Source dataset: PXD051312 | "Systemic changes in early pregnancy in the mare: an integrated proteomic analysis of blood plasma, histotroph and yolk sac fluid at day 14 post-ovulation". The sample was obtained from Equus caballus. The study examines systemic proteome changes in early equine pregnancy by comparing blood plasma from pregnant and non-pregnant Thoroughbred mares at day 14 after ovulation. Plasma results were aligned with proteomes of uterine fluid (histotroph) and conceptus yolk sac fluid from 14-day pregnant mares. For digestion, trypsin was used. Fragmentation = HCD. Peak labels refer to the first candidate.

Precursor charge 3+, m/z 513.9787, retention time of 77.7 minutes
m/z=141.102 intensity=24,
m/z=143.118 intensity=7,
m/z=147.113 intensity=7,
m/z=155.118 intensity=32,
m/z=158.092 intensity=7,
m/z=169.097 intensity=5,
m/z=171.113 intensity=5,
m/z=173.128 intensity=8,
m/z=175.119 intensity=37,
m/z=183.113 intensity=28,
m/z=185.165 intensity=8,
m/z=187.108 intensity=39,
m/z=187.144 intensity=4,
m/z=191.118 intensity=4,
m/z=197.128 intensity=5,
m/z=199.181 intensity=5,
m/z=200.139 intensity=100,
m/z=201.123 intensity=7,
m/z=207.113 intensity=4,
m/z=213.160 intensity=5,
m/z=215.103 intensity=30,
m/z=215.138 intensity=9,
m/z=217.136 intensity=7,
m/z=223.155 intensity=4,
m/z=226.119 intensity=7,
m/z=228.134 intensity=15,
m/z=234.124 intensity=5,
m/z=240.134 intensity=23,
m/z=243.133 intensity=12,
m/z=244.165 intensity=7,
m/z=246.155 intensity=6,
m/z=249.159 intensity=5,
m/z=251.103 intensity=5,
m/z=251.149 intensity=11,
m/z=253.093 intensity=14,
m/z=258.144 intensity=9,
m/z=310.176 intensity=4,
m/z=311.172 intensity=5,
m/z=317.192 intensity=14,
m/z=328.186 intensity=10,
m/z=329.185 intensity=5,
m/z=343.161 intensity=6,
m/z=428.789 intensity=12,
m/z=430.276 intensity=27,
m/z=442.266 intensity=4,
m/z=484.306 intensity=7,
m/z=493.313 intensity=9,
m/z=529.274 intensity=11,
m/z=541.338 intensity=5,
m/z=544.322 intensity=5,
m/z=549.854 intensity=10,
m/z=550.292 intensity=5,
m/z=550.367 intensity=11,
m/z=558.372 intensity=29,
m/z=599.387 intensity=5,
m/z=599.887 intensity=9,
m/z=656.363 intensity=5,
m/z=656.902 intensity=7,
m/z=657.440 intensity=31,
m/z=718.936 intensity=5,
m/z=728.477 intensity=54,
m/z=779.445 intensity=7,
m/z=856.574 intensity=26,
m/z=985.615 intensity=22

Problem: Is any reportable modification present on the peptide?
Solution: No, nothing to report.

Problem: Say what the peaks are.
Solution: 143.118 AV-CO internal, 158.092 y1-NH3, 171.113 AV internal, 175.119 y1, 185.165 VL-CO internal, 187.108 DV-CO internal, 200.139 a2, 213.160 VL internal, 215.103 DV internal, 215.138 LE-CO internal, 228.134 b2, 240.134 EK-H2O internal, 243.133 LE internal, 246.155 y2, 258.144 EK internal, 311.172 EKA-H2O internal, 317.192 y3, 328.186 IDV internal, 329.185 EKA internal, 343.161 b3, 428.789 y8^2+, 430.276 y4, 442.266 LEKA internal, 484.306 y9-H2O^2+, 493.313 y9^2+, 549.854 y10^2+, 558.372 y5, 599.387 y11^2+, 656.902 y12^2+, 657.440 y6, 728.477 y7, 856.574 y8, 985.615 y9

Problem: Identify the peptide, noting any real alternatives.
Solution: NIDVLEKAVKLAAR
P(correct): 99%

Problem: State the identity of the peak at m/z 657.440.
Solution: Peak m/z 657.440 -> y6: the last 6 residues (VKLAAR), charge 1+.

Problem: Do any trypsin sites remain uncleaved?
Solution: 2; cleavage was missed after K7 and K10.

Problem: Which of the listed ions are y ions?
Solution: y1, y2, y3, y4, y5, y6, y7, y8, y9, y10, y11 and y12.